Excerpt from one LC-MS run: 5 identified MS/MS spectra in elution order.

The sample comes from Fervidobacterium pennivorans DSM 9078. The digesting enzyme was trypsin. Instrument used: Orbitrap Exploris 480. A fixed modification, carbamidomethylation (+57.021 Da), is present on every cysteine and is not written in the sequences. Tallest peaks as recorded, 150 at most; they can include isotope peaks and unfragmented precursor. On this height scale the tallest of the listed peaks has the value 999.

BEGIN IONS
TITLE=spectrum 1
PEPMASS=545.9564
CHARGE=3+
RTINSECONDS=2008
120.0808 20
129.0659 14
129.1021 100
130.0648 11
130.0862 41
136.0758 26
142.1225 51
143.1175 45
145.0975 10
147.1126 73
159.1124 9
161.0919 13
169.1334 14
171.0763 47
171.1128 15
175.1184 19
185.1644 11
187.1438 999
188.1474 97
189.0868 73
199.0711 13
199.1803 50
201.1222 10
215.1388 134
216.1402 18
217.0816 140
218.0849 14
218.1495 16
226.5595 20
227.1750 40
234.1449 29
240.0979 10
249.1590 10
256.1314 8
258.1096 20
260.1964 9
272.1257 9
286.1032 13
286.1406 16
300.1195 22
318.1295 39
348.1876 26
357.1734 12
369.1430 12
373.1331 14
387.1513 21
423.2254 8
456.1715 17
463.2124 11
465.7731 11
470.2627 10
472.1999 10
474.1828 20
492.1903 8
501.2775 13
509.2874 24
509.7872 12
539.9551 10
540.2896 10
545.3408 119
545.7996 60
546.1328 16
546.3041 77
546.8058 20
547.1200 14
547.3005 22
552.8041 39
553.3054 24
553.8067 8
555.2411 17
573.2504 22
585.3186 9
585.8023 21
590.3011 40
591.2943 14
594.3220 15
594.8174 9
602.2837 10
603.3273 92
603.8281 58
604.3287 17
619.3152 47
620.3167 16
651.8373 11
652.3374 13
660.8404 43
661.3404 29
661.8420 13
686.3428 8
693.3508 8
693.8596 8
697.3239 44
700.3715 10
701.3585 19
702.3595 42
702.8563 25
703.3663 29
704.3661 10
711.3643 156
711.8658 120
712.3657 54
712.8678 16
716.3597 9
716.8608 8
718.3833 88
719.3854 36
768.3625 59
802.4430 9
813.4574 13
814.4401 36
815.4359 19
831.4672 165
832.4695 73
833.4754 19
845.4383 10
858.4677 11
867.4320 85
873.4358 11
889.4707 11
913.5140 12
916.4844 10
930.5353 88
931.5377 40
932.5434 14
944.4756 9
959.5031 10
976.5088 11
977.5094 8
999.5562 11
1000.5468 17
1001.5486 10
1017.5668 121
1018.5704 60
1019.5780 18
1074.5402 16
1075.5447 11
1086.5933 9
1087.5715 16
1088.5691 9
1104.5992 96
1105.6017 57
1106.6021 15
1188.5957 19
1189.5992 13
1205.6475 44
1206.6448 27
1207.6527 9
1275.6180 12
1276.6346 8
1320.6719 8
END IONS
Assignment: TITDTSSVIVRDNSK
Posterior probability: 99%
Mods: none
Precursor mass error: -0.1 ppm
Protein's organism: Fervidobacterium pennivorans
Order not shown by the fragments: T1-I2
Explained peaks: 147.11 y1 | 234.14 y2 | 348.19 y3 | 463.21 y4 | 619.32 y5 | 718.38 y6 | 831.47 y7 | 930.54 y8 | 465.77 y8^2 | 1017.57 y9 | 509.29 y9^2 | 1104.60 y10 | 552.80 y10^2 | 1205.65 y11 | 603.33 y11^2 | 1320.67 y12 | 660.84 y12^2 | 711.36 y13^2 | 215.14 b2 | 129.10 y1-H2O | 130.09 y1-NH3 | 602.28 y5-NH3 | 700.37 y6-H2O | 701.36 y6-NH3 | 813.46 y7-H2O | 814.44 y7-NH3 | 913.51 y8-NH3 | 999.56 y9-H2O | 1000.55 y9-NH3 | 1086.59 y10-H2O | 1087.57 y10-NH3 | 594.32 y11-H2O^2 | 651.84 y12-H2O^2 | 702.36 y13-H2O^2 | 693.35 b13-NH3^2 | 187.14 a2 | 539.96 prec-H2O^3 | 161.09 int TS-CO | 171.08 int TS-H2O | 189.09 int TS | 199.07 int TD-H2O | 217.08 int TD | 300.12 int TDT-H2O | 318.13 int TDT | 188.15 a2 isotope | 216.14 b2 isotope | 218.08 int TD isotope | 509.79 y9^2 isotope | 540.29 prec-H2O^3 isotope | 553.31 y10^2 isotope | 553.81 y10^2 2nd isotope | 603.83 y11^2 isotope | 604.33 y11^2 2nd isotope | 620.32 y5 isotope | 652.34 y12-H2O^2 isotope | 661.34 y12^2 isotope | 661.84 y12^2 2nd isotope | 702.86 y13-H2O^2 isotope | 711.87 y13^2 isotope | 712.37 y13^2 2nd isotope | 712.87 y13^2 3rd isotope | 719.39 y6 isotope | 832.47 y7 isotope | 833.48 y7 2nd isotope | 931.54 y8 isotope | 932.54 y8 2nd isotope | 1001.55 y9-NH3 isotope | 1018.57 y9 isotope | 1019.58 y9 2nd isotope | 1088.57 y10-NH3 isotope | 1105.60 y10 isotope | 1106.60 y10 2nd isotope | 1206.64 y11 isotope | 1207.65 y11 2nd isotope

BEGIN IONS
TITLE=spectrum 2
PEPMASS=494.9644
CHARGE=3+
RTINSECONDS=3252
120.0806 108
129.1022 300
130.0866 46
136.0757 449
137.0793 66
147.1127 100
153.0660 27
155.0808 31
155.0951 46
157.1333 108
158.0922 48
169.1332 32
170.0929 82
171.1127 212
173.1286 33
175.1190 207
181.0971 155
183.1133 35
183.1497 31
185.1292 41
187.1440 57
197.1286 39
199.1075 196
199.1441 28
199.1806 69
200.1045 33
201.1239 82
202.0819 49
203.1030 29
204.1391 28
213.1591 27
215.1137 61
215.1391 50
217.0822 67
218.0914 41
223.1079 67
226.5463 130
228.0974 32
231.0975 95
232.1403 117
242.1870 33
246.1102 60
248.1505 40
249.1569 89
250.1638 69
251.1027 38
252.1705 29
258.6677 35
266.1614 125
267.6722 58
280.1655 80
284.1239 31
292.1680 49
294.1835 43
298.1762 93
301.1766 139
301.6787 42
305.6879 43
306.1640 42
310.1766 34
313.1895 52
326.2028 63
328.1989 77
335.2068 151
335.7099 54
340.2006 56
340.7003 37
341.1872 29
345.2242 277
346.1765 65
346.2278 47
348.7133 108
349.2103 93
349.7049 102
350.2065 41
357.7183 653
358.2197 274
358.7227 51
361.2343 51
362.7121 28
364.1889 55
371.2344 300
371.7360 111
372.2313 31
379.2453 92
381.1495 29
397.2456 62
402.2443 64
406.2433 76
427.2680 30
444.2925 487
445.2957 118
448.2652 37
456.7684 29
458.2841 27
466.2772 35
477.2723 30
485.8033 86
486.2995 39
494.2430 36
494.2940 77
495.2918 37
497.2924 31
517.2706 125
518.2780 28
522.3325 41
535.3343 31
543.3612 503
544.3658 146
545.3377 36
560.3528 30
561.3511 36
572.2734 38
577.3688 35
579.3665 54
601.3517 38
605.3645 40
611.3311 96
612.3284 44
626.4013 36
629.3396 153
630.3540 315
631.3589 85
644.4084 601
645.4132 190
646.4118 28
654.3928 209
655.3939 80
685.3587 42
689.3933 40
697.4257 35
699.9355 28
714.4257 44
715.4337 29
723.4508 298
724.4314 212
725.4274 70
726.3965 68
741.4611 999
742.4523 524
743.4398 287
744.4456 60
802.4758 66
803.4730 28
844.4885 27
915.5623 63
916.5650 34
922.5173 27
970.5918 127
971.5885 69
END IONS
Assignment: HKLSYLPTVVLGR
Posterior probability: 99%
Mods: none
Precursor mass error: -0.3 ppm
Protein's organism: Fervidobacterium pennivorans
Order not shown by the fragments: H1-K2
Explained peaks: 175.12 y1 | 232.14 y2 | 345.22 y3 | 444.29 y4 | 543.36 y5 | 644.41 y6 | 741.46 y7 | 371.23 y7^2 | 266.16 b2 | 379.25 b3 | 466.28 b4 | 629.34 b5 | 158.09 y1-NH3 | 215.11 y2-NH3 | 328.20 y3-NH3 | 427.27 y4-NH3 | 626.40 y6-H2O | 723.45 y7-H2O | 724.43 y7-NH3 | 248.15 b2-H2O | 361.23 b3-H2O | 448.27 b4-H2O | 611.33 b5-H2O | 362.71 b6-H2O^2 | 922.52 b8-H2O | 171.11 int LG | 173.13 int LS-CO | 181.10 int PT-H2O | 183.11 int LS-H2O | 199.11 int PT | 199.14 int VV | 201.12 int LS | 213.16 int VL | 223.11 int SY-CO | 242.19 int KL | 251.10 int SY | 280.17 int PTV-H2O | 298.18 int PTV | 346.18 int LSY-H2O | 364.19 int LSY | 397.25 int PTVV | 477.27 int LSYL | 136.08 immonium Y | 137.08 immonium Y isotope | 346.23 y3 isotope | 371.74 y7^2 isotope | 445.30 y4 isotope | 544.37 y5 isotope | 645.41 y6 isotope | 646.41 y6 2nd isotope

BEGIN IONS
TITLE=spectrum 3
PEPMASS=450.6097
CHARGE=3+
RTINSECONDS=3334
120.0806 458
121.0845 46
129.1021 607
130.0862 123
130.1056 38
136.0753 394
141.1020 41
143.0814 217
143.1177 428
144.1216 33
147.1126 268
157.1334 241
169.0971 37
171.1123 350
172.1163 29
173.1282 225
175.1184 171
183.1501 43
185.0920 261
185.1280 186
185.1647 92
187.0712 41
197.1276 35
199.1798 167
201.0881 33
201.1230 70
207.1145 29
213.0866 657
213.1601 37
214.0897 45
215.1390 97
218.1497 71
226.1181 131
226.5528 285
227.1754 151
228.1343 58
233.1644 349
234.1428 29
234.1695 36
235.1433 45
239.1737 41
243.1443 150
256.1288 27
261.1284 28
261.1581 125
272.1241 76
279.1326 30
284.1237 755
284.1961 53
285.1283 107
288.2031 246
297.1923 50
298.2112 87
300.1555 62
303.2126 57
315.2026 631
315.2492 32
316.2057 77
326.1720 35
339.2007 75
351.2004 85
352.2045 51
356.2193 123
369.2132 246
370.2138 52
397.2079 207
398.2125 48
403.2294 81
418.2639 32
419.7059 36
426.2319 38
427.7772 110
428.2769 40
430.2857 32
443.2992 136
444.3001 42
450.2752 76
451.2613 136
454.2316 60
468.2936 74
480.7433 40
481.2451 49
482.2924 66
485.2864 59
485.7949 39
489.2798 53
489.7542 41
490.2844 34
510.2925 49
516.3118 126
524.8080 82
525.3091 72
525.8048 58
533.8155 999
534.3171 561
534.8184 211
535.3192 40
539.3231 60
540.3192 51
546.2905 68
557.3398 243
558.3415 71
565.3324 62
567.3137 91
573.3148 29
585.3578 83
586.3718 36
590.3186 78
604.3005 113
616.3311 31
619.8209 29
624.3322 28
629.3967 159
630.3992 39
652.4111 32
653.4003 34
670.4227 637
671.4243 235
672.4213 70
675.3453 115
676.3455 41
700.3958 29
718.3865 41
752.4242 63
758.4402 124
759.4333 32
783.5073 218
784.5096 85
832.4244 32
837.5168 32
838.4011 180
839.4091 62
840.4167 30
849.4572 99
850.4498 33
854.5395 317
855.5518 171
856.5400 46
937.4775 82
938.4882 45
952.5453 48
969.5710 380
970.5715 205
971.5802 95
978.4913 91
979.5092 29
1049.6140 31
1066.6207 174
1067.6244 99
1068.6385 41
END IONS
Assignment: IGIPDAILNKPAK
Posterior probability: 99%
Mods: none
Precursor mass error: -0.4 ppm
Protein's organism: Fervidobacterium pennivorans
Order not shown by the fragments: I1-G2
Explained peaks: 147.11 y1 | 218.15 y2 | 315.20 y3 | 443.30 y4 | 557.34 y5 | 670.42 y6 | 783.51 y7 | 854.54 y8 | 427.78 y8^2 | 969.57 y9 | 485.29 y9^2 | 1066.62 y10 | 533.82 y10^2 | 171.11 b2 | 284.20 b3 | 567.31 b6 | 129.10 y1-H2O | 130.09 y1-NH3 | 201.12 y2-NH3 | 297.19 y3-H2O | 653.40 y6-NH3 | 837.52 y8-NH3 | 952.55 y9-NH3 | 524.81 y10-H2O^2 | 143.12 a2 | 284.12 int PDA | 300.16 int DAI | 326.17 int IPD | 397.21 int IPDA | 510.29 int PDAIL | 624.33 int PDAILN | 130.11 y1-H2O isotope | 144.12 a2 isotope | 172.12 b2 isotope | 285.13 int PDA isotope | 316.21 y3 isotope | 398.21 int IPDA isotope | 428.28 y8^2 isotope | 444.30 y4 isotope | 525.31 y10-H2O^2 isotope | 534.32 y10^2 isotope | 534.82 y10^2 2nd isotope | 535.32 y10^2 3rd isotope | 558.34 y5 isotope | 671.42 y6 isotope | 672.42 y6 2nd isotope | 784.51 y7 isotope | 970.57 y9 isotope | 971.58 y9 2nd isotope | 1067.62 y10 isotope
Probably co-isolated: IALLVYADGEKR, 3+, precursor 449.93. Ions: 175.12 y1 | 185.13 b2 | 298.21 b3 | 303.21 y2 | 489.28 y4 | 604.30 y5 | 675.35 y6 | 838.40 y7 | 937.48 y8

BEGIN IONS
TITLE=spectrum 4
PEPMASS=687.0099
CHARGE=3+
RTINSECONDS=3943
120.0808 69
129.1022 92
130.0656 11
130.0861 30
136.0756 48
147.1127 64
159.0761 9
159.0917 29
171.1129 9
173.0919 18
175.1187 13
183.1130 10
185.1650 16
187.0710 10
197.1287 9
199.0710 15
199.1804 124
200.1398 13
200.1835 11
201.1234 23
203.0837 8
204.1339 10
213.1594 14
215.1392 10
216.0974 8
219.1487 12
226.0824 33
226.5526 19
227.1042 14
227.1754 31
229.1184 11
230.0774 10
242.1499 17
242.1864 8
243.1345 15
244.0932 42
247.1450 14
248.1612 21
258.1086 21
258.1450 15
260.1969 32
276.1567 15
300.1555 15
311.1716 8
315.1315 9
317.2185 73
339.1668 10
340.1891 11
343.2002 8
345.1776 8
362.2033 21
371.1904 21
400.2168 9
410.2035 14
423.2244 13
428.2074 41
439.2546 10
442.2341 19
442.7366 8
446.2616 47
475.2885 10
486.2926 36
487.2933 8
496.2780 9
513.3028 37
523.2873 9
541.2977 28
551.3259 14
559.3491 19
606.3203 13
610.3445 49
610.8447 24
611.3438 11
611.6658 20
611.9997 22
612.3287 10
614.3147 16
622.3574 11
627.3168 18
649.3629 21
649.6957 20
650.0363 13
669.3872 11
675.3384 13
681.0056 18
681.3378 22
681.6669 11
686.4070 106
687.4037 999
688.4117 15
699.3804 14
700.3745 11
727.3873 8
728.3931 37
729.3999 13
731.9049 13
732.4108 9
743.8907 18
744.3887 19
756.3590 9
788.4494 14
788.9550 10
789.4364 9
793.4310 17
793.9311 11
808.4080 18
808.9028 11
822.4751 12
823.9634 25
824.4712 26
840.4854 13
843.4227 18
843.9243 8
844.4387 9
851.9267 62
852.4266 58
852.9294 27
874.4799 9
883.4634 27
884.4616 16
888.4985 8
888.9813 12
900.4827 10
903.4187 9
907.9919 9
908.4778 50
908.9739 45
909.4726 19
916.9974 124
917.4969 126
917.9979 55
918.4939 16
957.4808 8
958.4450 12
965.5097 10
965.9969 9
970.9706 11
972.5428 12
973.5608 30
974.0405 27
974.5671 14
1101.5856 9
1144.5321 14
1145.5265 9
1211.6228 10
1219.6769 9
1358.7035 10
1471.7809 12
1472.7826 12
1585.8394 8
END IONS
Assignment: ENLSEIRKGEFEGFFEK
Posterior probability: 99%
Mods: none
Precursor mass error: +1.0 ppm
Protein's organism: Fervidobacterium pennivorans
Order not shown by the fragments: E1-N2, I6-E10, G13-F14
Explained peaks: 147.11 y1 | 276.16 y2 | 423.22 y3 | 627.32 y5 | 756.36 y6 | 903.42 y7 | 743.89 y12^2 | 808.41 y13^2 | 851.93 y14^2 | 908.48 y15^2 | 244.09 b2 | 129.10 y1-H2O | 130.09 y1-NH3 | 258.15 y2-H2O | 130.07 y2-NH3^2 | 843.42 y14-NH3^2 | 226.08 b2-H2O | 339.17 b3-H2O | 216.10 a2 | 681.01 prec-H2O^3 | 120.08 immonium F | 681.34 prec-H2O^3 isotope | 681.67 prec-H2O^3 2nd isotope | 744.39 y12^2 isotope | 808.90 y13^2 isotope | 843.92 y14-NH3^2 isotope | 852.43 y14^2 isotope | 852.93 y14^2 2nd isotope | 908.97 y15^2 isotope | 909.47 y15^2 2nd isotope
Probably co-isolated: IIGEALKDVRENVFINTK, 3+, precursor 687.06. Ions: 227.18 b2 | 248.16 y2 | 362.20 y3 | 475.29 y4 | 622.36 y5 | 840.49 b8 | 1219.68 y10

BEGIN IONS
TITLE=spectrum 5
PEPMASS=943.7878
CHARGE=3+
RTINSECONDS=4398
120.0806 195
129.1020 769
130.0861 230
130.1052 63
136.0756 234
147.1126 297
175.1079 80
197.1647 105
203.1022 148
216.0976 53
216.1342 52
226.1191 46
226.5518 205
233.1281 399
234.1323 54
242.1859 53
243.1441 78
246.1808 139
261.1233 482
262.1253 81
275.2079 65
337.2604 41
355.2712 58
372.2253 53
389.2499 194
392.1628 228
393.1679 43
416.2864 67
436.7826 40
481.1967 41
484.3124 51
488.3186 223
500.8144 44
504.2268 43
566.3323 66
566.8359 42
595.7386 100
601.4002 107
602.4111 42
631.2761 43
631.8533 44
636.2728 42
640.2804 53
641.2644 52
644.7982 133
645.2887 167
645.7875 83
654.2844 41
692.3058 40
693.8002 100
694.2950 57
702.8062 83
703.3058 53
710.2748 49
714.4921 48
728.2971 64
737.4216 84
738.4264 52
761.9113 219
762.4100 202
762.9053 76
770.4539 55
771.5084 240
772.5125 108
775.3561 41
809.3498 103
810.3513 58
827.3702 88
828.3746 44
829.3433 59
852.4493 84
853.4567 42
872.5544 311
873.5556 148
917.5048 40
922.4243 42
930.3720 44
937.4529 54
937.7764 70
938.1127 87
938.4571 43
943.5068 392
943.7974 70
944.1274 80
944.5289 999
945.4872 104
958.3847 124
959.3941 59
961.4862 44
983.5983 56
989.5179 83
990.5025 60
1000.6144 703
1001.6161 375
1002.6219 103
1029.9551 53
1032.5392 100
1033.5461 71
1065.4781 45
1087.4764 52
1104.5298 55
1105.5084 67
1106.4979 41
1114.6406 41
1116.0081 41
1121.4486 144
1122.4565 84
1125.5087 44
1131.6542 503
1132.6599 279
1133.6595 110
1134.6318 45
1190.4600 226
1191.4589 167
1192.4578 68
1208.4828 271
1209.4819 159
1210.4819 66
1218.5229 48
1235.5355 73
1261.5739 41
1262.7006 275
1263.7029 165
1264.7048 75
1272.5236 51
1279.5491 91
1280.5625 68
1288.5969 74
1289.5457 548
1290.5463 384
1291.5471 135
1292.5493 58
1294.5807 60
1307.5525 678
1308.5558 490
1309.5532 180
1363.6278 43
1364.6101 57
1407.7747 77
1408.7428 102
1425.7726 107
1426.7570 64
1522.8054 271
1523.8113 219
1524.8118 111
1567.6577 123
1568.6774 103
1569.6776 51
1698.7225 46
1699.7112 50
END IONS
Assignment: TTYDPNHEYSVPYMMGATGLIVNKK
Posterior probability: 99%
Mods: none
Precursor mass error: -3.4 ppm
Protein's organism: Fervidobacterium pennivorans
Order not shown by the fragments: Y3-D4, P5-H7, G16-A17
Explained peaks: 147.11 y1 | 275.21 y2 | 389.25 y3 | 488.32 y4 | 601.40 y5 | 714.49 y6 | 771.51 y7 | 872.55 y8 | 436.78 y8^2 | 1000.61 y10 | 500.81 y10^2 | 1131.65 y11 | 566.33 y11^2 | 1262.70 y12 | 631.85 y12^2 | 1425.77 y13 | 1522.81 y14 | 761.91 y14^2 | 203.10 b2 | 481.20 b4 | 829.34 b7 | 958.38 b8 | 1121.45 b9 | 1208.48 b10 | 1307.55 b11 | 654.28 b11^2 | 702.81 b12^2 | 1567.66 b13 | 1698.72 b14 | 129.10 y1-H2O | 130.09 y1-NH3 | 372.23 y3-NH3 | 983.60 y10-NH3 | 1114.64 y11-NH3 | 1407.77 y13-H2O | 1408.74 y13-NH3 | 1190.46 b10-H2O | 595.74 b10-H2O^2 | 1289.55 b11-H2O | 693.80 b12-H2O^2 | 175.11 a2 | 1279.55 a11 | 233.13 int PY-CO | 243.14 int NK | 261.12 int PY | 392.16 int PYM | 641.26 int PNHEY | 728.30 int PNHEYS | 136.08 immonium Y | 130.11 y1-H2O isotope | 234.13 int PY-CO isotope | 262.13 int PY isotope | 393.17 int PYM isotope | 566.84 y11^2 isotope | 703.31 b12^2 isotope | 762.41 y14^2 isotope | 762.91 y14^2 2nd isotope | 772.51 y7 isotope | 873.56 y8 isotope | 959.39 b8 isotope | 1001.62 y10 isotope | 1002.62 y10 2nd isotope | 1122.46 b9 isotope | 1132.66 y11 isotope | 1133.66 y11 2nd isotope | 1191.46 b10-H2O isotope | 1192.46 b10-H2O 2nd isotope | 1209.48 b10 isotope | 1210.48 b10 2nd isotope | 1263.70 y12 isotope | 1264.70 y12 2nd isotope | 1280.56 a11 isotope | 1290.55 b11-H2O isotope | 1291.55 b11-H2O 2nd isotope | 1292.55 b11-H2O 3rd isotope | 1308.56 b11 isotope | 1309.55 b11 2nd isotope | 1523.81 y14 isotope | 1524.81 y14 2nd isotope